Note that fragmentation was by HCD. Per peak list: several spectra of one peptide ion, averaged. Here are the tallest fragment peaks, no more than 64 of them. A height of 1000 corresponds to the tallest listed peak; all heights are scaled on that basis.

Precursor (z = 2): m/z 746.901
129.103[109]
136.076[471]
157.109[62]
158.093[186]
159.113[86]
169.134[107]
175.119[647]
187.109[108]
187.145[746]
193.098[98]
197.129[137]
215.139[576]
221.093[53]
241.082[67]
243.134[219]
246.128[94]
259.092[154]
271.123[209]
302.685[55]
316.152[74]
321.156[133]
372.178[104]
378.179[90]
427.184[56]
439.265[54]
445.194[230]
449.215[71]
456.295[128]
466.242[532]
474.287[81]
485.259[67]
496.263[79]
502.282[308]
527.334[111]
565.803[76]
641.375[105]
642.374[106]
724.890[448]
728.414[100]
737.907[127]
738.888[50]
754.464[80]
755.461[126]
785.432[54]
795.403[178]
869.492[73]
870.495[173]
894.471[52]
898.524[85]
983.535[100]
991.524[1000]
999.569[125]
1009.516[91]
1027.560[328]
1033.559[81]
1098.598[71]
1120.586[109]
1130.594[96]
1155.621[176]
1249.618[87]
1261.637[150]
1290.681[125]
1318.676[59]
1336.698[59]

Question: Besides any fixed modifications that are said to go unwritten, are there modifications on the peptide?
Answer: No, there is none to report.

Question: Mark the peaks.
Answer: 136.076 [imm Y], 157.109 [y1-H2O+], 158.093 [y1-NH3+], 159.113 [VS-CO internal], 175.119 [y1+], 187.109 [VS internal], 187.145 [a2+], 193.098 [GY-CO internal], 197.129 [b2-H2O+], 215.139 [b2+], 221.093 [GY internal], 243.134 [IE internal], 321.156 [y2-NH3+], 378.179 [y3-NH3+], 449.215 [y4-NH3+], 466.242 [y4+], 474.287 [a4+], 485.259 [b4-NH3+], 496.263 [y9++], 502.282 [b4+], 565.803 [y10-NH3++], 785.432 [b7+], 795.403 [y7+], 894.471 [y8+], 898.524 [b8+], 991.524 [y9+], 999.569 [a9+], 1027.560 [b9+], 1098.598 [b10+], 1130.594 [y10-NH3+], 1155.621 [b11+], 1261.637 [y11-NH3+], 1290.681 [a12+], 1318.676 [b12+]

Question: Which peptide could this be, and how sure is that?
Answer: TIMRPVSIEAGYR
Estimated confidence: very high

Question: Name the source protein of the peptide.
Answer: Outer membrane protein YfaZ (yfaZ, P76471), residues 141 to 153.

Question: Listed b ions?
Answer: b2, b4, b7, b8, b9, b10, b11 and b12.